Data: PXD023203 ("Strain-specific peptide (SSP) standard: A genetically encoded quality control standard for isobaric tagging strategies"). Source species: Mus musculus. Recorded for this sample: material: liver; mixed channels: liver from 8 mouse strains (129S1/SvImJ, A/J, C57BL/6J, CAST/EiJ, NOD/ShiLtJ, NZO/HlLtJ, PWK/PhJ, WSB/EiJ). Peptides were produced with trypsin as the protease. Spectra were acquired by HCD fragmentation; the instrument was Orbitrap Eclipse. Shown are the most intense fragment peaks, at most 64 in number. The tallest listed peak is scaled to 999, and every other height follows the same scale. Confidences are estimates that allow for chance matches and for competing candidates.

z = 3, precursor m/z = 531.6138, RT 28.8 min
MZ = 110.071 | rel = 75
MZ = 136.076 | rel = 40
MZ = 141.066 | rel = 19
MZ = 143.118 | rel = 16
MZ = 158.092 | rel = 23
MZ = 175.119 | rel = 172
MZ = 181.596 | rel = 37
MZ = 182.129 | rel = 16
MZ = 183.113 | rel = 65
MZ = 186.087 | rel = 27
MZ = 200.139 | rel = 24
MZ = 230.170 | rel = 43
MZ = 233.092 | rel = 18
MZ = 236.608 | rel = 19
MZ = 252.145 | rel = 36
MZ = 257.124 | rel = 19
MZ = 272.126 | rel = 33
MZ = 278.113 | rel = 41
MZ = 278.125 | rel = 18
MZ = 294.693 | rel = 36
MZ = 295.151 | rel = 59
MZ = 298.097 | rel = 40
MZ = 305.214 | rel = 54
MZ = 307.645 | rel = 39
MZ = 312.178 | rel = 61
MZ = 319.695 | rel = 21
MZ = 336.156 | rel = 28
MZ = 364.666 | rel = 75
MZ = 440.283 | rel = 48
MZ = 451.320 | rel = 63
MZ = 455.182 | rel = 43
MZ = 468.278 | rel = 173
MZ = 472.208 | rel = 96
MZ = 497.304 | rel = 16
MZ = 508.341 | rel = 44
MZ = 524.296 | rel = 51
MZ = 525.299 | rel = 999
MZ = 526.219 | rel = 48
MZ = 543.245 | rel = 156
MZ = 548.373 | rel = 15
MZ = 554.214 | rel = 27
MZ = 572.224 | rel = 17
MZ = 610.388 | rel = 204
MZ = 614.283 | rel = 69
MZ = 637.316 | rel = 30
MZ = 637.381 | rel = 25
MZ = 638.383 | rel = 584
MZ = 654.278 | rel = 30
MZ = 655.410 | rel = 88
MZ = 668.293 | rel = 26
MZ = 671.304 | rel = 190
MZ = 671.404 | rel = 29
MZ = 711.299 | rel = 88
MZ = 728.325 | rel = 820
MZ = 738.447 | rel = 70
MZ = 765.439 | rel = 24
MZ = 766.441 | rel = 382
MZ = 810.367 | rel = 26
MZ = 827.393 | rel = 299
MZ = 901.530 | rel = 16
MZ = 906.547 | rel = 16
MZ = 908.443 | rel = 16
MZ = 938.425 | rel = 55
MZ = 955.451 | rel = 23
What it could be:
1. (+304.21)-YGLQVGGAAC(+57.02)HR (0.99)
Modifications: a TMTpro tag on the N-terminus and carbamidomethylation on C10; Chemical formula: C62[13C]7H110N20[15N]2O19S; Cleavages seen: 11 of 11; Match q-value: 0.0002
Peak assignments: b2 525.299, y7 728.325, b3 638.383, b4 766.441, y8 827.393, a3 610.388, y6 671.304, b1 468.278, y1 175.119, y4 543.245, y3 472.208, y7-NH3 711.299, imm H 110.071, y7 2+ 364.666, a4 738.447, y5 614.283, y2 312.178, y2-NH3 295.151, y9-NH3 938.425, intact tag 305.214, y4-NH3 526.219, a1 440.283, y3-NH3 455.182, imm Y 136.076, internal C(+57.02)H 298.097, y5 2+ 307.645, y4 2+ 272.126, y6-NH3 654.278, y6 2+ 336.156, internal GGA 186.087, y8-NH3 810.367, y9 955.451, y1-NH3 158.092, y3 2+ 236.608, internal GGAA 257.124, a2 497.304